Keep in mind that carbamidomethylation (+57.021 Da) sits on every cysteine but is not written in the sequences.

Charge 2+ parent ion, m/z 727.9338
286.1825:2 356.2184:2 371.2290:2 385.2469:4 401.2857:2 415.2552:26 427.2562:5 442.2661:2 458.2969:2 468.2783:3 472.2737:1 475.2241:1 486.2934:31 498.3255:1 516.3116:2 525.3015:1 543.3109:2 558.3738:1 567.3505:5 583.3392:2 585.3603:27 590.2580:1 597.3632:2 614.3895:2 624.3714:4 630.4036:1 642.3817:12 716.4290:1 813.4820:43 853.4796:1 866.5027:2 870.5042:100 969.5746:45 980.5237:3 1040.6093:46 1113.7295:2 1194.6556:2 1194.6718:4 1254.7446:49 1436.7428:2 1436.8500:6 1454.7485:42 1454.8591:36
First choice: SLK[hydroxyisobutyryl]AVGPSLDLLR
Estimated probability: 90%
Modifications: hydroxyisobutyrylation on K3 | Chemical formula: C65H115N17O20 | Precursor error: +1.8 ppm | Cleavages seen: 8 of 12 | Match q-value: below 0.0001 | Source protein: Protein FAM151A (Fam151a, Q8QZW3) | Location: 150-162 | Neutral mass: 1453.853 Da | Residues the ladder does not order: S1-L2, S8-L9, L11-R13
Fragment annotation:
385.2469  internal-K[hydroxyisobutyryl]AV
401.2857  y3
415.2552  b3
442.2661  internal-K[hydroxyisobutyryl]AVG
458.2969  a4
468.2783  b4-H2O
486.2934  b4
498.3255  internal-LK[hydroxyisobutyryl]AV
516.3116  y4
567.3505  b5-H2O
585.3603  b5
614.3895  a6
624.3714  b6-H2O
642.3817  b6
716.4290  y6
813.4820  y7
853.4796  y8-NH3
870.5042  y8
969.5746  y9
1040.6093  y10
1254.7446  y11
1454.8591  prec

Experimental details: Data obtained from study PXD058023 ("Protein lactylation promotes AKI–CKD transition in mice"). Organism(s): Mus musculus. Kidney tissue ground in liquid nitrogen and lysed in 8 M urea with deacetylase inhibitors (NAM, TSA). Proteins reduced with DTT, alkylated with iodoacetamide and digested with trypsin. Lactyl-lysine peptides enriched, analysed by LC-MS/MS on a timsTOF Pro. Experimental condition: material: kidney. Proteolysis: trypsin. Spectra were acquired on timsTOF Pro. These are deconvoluted peaks, so an ion of higher charge, the precursor included, can appear at its 1+ m/z.